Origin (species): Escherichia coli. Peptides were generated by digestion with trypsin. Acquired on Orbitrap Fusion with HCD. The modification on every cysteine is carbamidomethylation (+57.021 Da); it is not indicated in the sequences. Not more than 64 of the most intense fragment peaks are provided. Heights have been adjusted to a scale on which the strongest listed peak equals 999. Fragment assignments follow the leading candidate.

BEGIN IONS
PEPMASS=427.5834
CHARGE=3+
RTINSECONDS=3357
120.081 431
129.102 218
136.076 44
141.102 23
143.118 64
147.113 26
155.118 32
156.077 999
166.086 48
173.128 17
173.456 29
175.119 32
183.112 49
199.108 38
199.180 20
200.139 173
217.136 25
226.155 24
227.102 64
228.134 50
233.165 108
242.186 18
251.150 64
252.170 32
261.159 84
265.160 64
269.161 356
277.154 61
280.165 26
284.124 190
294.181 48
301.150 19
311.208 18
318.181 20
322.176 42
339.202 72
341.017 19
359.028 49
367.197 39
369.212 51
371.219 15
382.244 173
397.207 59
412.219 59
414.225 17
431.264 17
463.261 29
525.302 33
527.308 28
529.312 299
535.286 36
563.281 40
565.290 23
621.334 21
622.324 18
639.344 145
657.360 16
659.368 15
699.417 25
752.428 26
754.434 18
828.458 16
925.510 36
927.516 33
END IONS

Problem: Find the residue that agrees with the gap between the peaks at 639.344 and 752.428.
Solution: Taking the difference yields 113.084, in agreement with leucine or isoleucine (L/I), residue mass 113.084.

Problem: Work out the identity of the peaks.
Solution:
156.077 → y1 +H
269.161 → y2 +L
382.244 → y3 +L
529.312 → y4 +F
265.160 → y4^2+
699.417 → y6 +GI
828.458 → y7 +E
925.510 → y8 +P
463.261 → y8^2+
527.308 → y9^2+ +K
228.134 → b2 +NL
639.344 → b6
752.428 → b7 +I
251.150 → y2-H2O
339.202 → b3-NH3
621.334 → b6-H2O
622.324 → b6-NH3
200.139 → a2
199.108 → internal PE-CO
226.155 → internal KP
227.102 → internal PE
233.165 → internal IF-CO
242.186 → internal LK
261.159 → internal IF
284.124 → internal PEG
318.181 → internal GIF
397.207 → internal PEGI
412.219 → internal KPEG
431.264 → internal GIFL
657.360 → internal PEGIFL
120.081 → immonium F

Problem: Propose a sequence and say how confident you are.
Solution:
1) NLKPEGIFLLH (99%)

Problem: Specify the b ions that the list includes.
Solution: b2, b6 and b7.

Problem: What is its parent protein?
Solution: Cyclopropane-fatty-acyl-phospholipid synthase (cfa, P0A9H7), residues 256 to 266.

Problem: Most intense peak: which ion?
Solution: m/z: 156.077 | Ion: y1 | Description: the last residue (H), charge 1+